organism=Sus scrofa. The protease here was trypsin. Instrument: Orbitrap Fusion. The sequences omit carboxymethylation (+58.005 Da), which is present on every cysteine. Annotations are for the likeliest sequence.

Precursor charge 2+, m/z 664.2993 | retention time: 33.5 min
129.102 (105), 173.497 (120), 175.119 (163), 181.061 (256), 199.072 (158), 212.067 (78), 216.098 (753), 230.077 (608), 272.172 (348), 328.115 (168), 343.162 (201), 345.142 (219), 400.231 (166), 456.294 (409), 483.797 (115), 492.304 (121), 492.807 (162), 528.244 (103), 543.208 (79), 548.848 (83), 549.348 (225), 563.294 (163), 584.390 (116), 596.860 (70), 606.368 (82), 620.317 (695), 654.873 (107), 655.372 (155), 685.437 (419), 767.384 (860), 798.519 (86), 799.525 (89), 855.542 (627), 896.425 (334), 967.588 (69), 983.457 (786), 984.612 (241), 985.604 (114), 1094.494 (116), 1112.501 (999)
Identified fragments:
y1 +R 175.119
y2 +P 272.172
y3 +Q 400.231
y4 +Y 563.294
y5 +G 620.317
y6 +F 767.384
y7 +E 896.425
y8 +S 983.457
y9 +E 1112.501
b2 +SQ 216.098
b3 +E 345.142
y9-H2O 1094.494
b2-NH3 199.072
b3-NH3 328.115
b5-H2O 543.208
Putative peptide: SQESEFGYQPR (confidence 0.99)
Chemical formula: C57H82N16O21
Theoretical neutral mass: 1326.5840 Da
Mass error: +0.0 ppm
Measured neutral mass: 1326.584 Da